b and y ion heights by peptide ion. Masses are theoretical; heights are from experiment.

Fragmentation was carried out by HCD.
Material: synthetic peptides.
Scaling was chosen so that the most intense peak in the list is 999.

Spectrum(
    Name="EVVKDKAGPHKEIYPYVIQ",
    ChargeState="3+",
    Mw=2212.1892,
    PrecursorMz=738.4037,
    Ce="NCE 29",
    moz=np.array([147.076, 229.118, 260.160, 328.187, 359.229, 456.282, 522.292, 571.309, 595.338, 659.859, 699.404, 716.401, 770.441, 797.933, 827.462, 846.459, 879.465, 927.991, 977.525, 1034.067, 1061.574, 1189.669, 1318.711, 1431.795, 1594.859]),
    ab=np.array([999, 158, 679, 22, 18, 9, 12, 69, 24, 27, 33, 82, 40, 285, 28, 54, 23, 366, 617, 165, 35, 14, 13, 33, 55]),
    label=["y1", "b2", "y2", "b3", "y3", "b4", "y4", "b5", "b11++", "b12++", "b6", "b13++", "b7", "b14++", "b8", "b15++", "y15++", "b16++", "b17++", "b18++", "b10", "b11", "b12", "b13", "b14"]
)

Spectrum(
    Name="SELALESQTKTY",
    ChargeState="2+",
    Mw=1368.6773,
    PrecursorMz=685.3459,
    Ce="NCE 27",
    moz=np.array([182.081, 217.082, 283.129, 330.166, 401.203, 411.224, 512.271, 514.287, 544.285, 577.309, 594.809, 640.330, 643.330, 727.362, 730.362, 856.405, 858.420, 959.468, 969.489, 1040.526, 1087.563, 1153.610, 1188.611]),
    ab=np.array([249, 999, 408, 849, 587, 194, 181, 168, 16, 39, 21, 90, 129, 497, 44, 608, 48, 104, 656, 619, 50, 288, 122]),
    label=["y1", "b2", "y2", "b3", "b4", "y3", "y4", "b5", "b10++", "y10++", "b11++", "y5", "b6", "y6", "b7", "y7", "b8", "b9", "y8", "y9", "b10", "y10", "b11"]
)

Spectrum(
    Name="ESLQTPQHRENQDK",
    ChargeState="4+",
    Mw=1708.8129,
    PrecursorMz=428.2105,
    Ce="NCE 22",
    moz=np.array([147.113, 217.082, 309.486, 352.172, 384.523, 395.196, 418.206, 440.881, 460.892, 461.225, 463.726, 498.587, 504.241, 527.597, 527.755, 559.272, 576.281, 626.805, 690.834]),
    ab=np.array([23, 9, 6, 5, 241, 14, 999, 12, 232, 165, 65, 153, 5, 49, 43, 11, 238, 136, 46]),
    label=["y1", "b2", "y7+++", "y8+++", "y9+++", "y6++", "y10+++", "b11+++", "y11+++", "b8++", "y7++", "y12+++", "y4", "y13+++", "y8++", "b5", "y9++", "y10++", "y11++"]
)

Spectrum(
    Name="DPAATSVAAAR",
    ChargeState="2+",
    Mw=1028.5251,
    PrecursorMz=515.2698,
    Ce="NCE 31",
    moz=np.array([175.119, 213.087, 246.156, 284.124, 317.193, 355.161, 388.230, 456.209, 457.756, 487.299, 574.331, 675.378, 746.416, 817.453]),
    ab=np.array([75, 379, 33, 696, 55, 249, 191, 68, 104, 166, 491, 999, 755, 466]),
    label=["y1", "b2", "y2", "b3", "y3", "b4", "y4", "b5", "y10++", "y5", "y6", "y7", "y8", "y9"]
)

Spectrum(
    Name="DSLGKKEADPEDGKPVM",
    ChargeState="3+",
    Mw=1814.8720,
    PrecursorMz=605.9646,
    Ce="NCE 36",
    moz=np.array([150.058, 203.066, 249.127, 266.152, 316.150, 346.180, 373.172, 379.706, 388.186, 415.224, 436.713, 472.738, 474.274, 494.226, 501.267, 521.264, 531.296, 585.786, 643.299, 646.323, 658.314, 671.810, 735.857, 750.872, 758.404, 775.365, 784.384, 807.414, 829.441, 833.918, 872.418, 944.468, 987.445, 1170.564]),
    ab=np.array([462, 639, 194, 11, 75, 999, 109, 29, 6, 204, 905, 513, 54, 24, 38, 58, 173, 84, 65, 242, 25, 24, 74, 61, 72, 119, 19, 18, 176, 8, 226, 290, 13, 7]),
    label=["y1", "b2", "y2", "y5++", "b3", "y3", "b4", "b7++", "y7++", "b8++", "y8++", "b9++", "y4", "y9++", "b5", "b10++", "y5", "b11++", "b12++", "y6", "y12++", "b13++", "b14++", "y14++", "b7", "y7", "b15++", "y15++", "b8", "b16++", "y8", "b9", "y9", "b11"]
)

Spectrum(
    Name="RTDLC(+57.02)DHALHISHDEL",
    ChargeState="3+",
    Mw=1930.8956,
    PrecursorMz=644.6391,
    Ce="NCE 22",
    moz=np.array([449.695, 485.214, 513.230, 541.756, 586.296, 600.262, 610.285, 666.828, 710.344, 713.346, 761.325, 778.873, 836.386, 850.405, 963.489]),
    ab=np.array([799, 999, 285, 637, 861, 439, 506, 614, 452, 282, 516, 232, 564, 624, 224]),
    label=["b7++", "b8++", "y4", "b9++", "y10++", "y5", "b10++", "b11++", "b12++", "y6", "b6", "b13++", "b14++", "y7", "y8"]
)

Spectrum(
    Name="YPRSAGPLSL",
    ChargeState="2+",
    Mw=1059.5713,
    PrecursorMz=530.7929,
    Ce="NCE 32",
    moz=np.array([132.102, 219.134, 261.123, 316.661, 365.188, 417.224, 421.730, 429.271, 449.261, 465.246, 486.292, 504.257, 575.294, 632.315, 729.368, 800.462, 842.452, 897.515, 929.484]),
    ab=np.array([330, 865, 11, 34, 371, 43, 88, 23, 12, 147, 44, 25, 72, 719, 51, 54, 999, 91, 207]),
    label=["y1", "y2", "b2", "b6++", "b7++", "b3", "b8++", "y4", "y9++", "b9++", "y5", "b4", "b5", "b6", "b7", "y8", "b8", "y9", "b9"]
)

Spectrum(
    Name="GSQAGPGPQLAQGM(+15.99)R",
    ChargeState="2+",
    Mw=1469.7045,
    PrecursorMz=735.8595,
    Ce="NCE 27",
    moz=np.array([273.119, 344.156, 379.176, 401.178, 458.737, 507.234, 535.774, 564.285, 578.271, 599.803, 663.833, 691.356, 819.414, 893.448, 916.467, 973.488, 1070.541, 1127.563, 1198.600]),
    ab=np.array([202, 138, 168, 204, 60, 129, 999, 798, 223, 252, 70, 127, 67, 60, 256, 112, 723, 517, 200]),
    label=["b3", "b4", "y3", "b5", "y8++", "y4", "y10++", "y11++", "y5", "y12++", "y13++", "y6", "y7", "b10", "y8", "y9", "y10", "y11", "y12"]
)

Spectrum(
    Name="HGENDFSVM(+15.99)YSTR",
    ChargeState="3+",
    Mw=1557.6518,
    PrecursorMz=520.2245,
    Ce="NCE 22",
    moz=np.array([175.119, 195.088, 263.635, 276.167, 277.104, 324.130, 337.152, 350.638, 363.199, 386.687, 394.154, 430.203, 438.173, 443.688, 503.737, 517.206, 526.262, 553.200, 598.737, 642.253, 673.297, 700.269, 772.366, 787.301, 859.398, 886.369, 1006.466, 1033.404]),
    ab=np.array([25, 11, 18, 49, 36, 8, 242, 65, 191, 296, 178, 121, 45, 47, 40, 130, 604, 545, 8, 9, 999, 300, 228, 404, 259, 186, 8, 57]),
    label=["y1", "b2", "y4++", "y2", "b5++", "b3", "y5++", "b6++", "y3", "y6++", "b7++", "y7++", "b4", "b8++", "y8++", "b9++", "y4", "b5", "b10++", "b11++", "y5", "b6", "y6", "b7", "y7", "b8", "y8", "b9"]
)

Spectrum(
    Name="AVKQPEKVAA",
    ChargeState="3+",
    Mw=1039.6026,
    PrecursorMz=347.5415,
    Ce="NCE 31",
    moz=np.array([161.092, 171.113, 260.160, 299.208, 307.679, 388.255, 391.232, 427.266, 435.756, 517.298, 614.351, 653.362, 742.409, 781.457]),
    ab=np.array([532, 358, 42, 120, 285, 403, 111, 303, 211, 192, 999, 131, 49, 97]),
    label=["y2", "b2", "y3", "b3", "y6++", "y4", "b7++", "b4", "y8++", "y5", "y6", "b6", "y7", "b7"]
)

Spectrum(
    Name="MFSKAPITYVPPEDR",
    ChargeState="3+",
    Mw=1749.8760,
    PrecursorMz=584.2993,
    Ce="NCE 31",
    moz=np.array([175.119, 258.624, 279.116, 290.146, 307.151, 331.670, 356.685, 366.148, 388.212, 419.188, 438.736, 494.243, 516.241, 520.268, 565.280, 613.294, 662.333, 693.375, 712.362, 736.891, 775.417, 810.425, 875.426, 876.465, 976.473, 1039.528, 1138.597, 1186.610, 1257.647]),
    ab=np.array([91, 25, 39, 50, 385, 6, 9, 5, 3, 12, 21, 11, 171, 31, 43, 999, 11, 11, 81, 13, 30, 7, 45, 128, 19, 130, 22, 14, 3]),
    label=["y1", "y4++", "b2", "y2", "y5++", "b6++", "y6++", "b3", "b7++", "y3", "b8++", "b4", "y4", "b9++", "b5", "y5", "b6", "y12++", "y6", "y13++", "b7", "y14++", "y7", "b8", "y8", "b9", "b10", "y10", "y11"]
)

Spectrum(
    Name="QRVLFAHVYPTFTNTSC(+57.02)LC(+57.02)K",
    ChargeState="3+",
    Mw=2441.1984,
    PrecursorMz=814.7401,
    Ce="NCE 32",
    moz=np.array([147.113, 285.167, 307.143, 420.228, 426.746, 476.280, 557.811, 580.258, 664.802, 667.290, 715.425, 746.334, 768.338, 852.484, 882.381, 951.552, 983.428, 1114.616, 1130.497, 1231.545, 1328.597, 1491.661]),
    ab=np.array([64, 14, 57, 26, 999, 352, 182, 53, 103, 65, 410, 65, 49, 171, 70, 155, 100, 139, 87, 79, 381, 105]),
    label=["y1", "b2", "y2", "y3", "b7++", "b8++", "b9++", "y4", "y11++", "y5", "b6", "y12++", "y6", "b7", "y7", "b8", "y8", "b9", "y9", "y10", "y11", "y12"]
)

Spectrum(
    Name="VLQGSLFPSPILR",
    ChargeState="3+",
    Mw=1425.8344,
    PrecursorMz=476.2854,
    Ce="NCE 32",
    moz=np.array([175.119, 213.160, 249.674, 288.203, 293.190, 341.218, 341.716, 401.287, 415.250, 498.340, 585.372, 598.356, 682.425, 745.424, 829.493]),
    ab=np.array([203, 118, 197, 40, 10, 38, 223, 44, 15, 745, 318, 96, 999, 120, 71]),
    label=["y1", "b2", "y4++", "y2", "y5++", "b3", "y6++", "y3", "y7++", "y4", "y5", "b6", "y6", "b7", "y7"]
)

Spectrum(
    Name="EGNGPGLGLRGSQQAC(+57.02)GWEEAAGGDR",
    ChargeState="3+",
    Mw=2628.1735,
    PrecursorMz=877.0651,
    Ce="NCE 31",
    moz=np.array([175.119, 187.071, 290.146, 301.114, 347.167, 358.136, 404.189, 455.188, 475.226, 495.717, 512.210, 546.263, 548.281, 604.243, 612.310, 625.294, 675.306, 711.858, 804.348, 913.424, 917.898, 951.501, 974.440, 990.428, 1002.951, 1047.449, 1059.493, 1088.003, 1095.554, 1136.530, 1165.041, 1207.480, 1223.613, 1278.517, 1351.671, 1406.575, 1422.708]),
    ab=np.array([422, 96, 27, 124, 94, 159, 468, 22, 503, 27, 16, 719, 22, 55, 41, 44, 767, 67, 999, 61, 135, 48, 112, 336, 845, 816, 168, 191, 56, 550, 289, 553, 90, 333, 57, 69, 101]),
    label=["y1", "b2", "y2", "b3", "y3", "b4", "y4", "b5", "y5", "y9++", "b6", "y6", "b12++", "y11++", "b13++", "b7", "y7", "b15++", "y8", "b18++", "y17++", "b10", "y18++", "y9", "y19++", "y10", "y20++", "y21++", "b12", "y22++", "y23++", "y11", "b13", "y12", "b14", "y13", "b15"]
)